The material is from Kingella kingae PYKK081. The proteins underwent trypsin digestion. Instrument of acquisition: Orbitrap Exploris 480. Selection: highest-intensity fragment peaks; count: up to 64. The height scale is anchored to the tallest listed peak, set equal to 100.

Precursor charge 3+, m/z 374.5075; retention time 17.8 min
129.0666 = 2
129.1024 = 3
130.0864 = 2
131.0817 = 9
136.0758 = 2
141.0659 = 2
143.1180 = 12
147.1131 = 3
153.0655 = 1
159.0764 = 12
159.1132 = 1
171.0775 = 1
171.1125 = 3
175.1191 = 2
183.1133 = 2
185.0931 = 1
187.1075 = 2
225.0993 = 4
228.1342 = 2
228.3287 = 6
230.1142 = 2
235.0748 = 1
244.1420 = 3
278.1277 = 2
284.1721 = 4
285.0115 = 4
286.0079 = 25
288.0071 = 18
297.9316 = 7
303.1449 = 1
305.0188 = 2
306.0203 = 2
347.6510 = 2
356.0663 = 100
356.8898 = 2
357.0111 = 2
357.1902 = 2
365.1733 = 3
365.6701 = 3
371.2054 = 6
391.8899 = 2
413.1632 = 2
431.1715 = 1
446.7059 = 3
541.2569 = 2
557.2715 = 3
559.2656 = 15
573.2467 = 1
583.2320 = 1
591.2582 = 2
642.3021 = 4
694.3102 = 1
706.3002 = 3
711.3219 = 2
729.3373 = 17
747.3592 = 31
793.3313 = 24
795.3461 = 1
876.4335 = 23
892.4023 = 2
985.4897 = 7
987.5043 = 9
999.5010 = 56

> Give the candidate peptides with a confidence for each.
TGAVSM[Oxidation]GMSHK, probability 99%

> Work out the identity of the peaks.
y1-18 129.1024
y1-17 130.0864
a2 131.0817
b2-18 141.0659
y1 147.1131
b2 159.0764
b3 230.1142
y2 284.1721
y3 371.2054
y8^2 446.7059
y5-18 541.2569
y5 559.2656
y6-64 642.3021
y6 706.3002
y7-64 729.3373
y7 793.3313
y8 892.4023

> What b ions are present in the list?
b2 and b3.